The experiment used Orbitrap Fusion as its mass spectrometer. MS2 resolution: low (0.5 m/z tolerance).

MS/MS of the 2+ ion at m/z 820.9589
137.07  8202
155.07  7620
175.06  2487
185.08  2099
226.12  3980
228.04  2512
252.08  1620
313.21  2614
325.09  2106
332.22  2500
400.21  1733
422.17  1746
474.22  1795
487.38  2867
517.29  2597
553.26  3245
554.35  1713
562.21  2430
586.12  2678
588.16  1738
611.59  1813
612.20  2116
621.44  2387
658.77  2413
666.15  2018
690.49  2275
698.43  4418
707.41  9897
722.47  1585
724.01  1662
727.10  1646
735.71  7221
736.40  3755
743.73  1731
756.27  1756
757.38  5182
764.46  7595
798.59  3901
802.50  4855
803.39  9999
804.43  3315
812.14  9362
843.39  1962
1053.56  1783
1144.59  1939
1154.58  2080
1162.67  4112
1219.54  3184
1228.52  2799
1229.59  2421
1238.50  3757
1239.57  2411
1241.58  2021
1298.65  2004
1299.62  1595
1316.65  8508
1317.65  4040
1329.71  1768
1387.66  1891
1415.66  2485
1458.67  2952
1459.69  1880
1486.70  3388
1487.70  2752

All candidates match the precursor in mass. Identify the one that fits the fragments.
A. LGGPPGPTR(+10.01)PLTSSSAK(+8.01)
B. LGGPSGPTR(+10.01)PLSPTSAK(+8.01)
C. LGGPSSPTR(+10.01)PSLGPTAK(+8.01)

A, namely LGGPPGPTR(+10.01)PLTSSSAK(+8.01). b and y ions matched: 25 for A, 15 for B and 13 for C.

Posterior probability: 0.99
What each peak is: {"y(14)(2+)": 707.41, "precursor-H2O(2+)": 812.14, "y(13)": 1316.65, "y(1)-H2O": 137.07, "y(1)": 155.07, "y(16)(2+)": 764.46, "y(15)(2+)": 735.71, "y(11)": 1162.67, "y(13) M+1": 1317.65, "y(2)": 226.12, "y(8)": 798.59, "b(16)": 1486.70, "y(12)": 1219.54, "y(5)": 487.38, "b(16) M+1": 1487.70, "y(3)": 313.21, "b(3)": 228.04, "b(15)": 1415.66, "y(13)(2+)": 658.77, "b(13)(2+)": 621.44, "b(4)": 325.09, "b(12)": 1154.58, "b(13)": 1241.58, "y(13)-H2O": 1298.65, "b(9)": 843.39, "y(11)-H2O": 1144.59, "a(15)": 1387.66, "b(11)": 1053.56, "b(5)": 422.17, "y(6)": 588.16, "y(4)": 400.21, "y(13)-H2O M+1": 1299.62}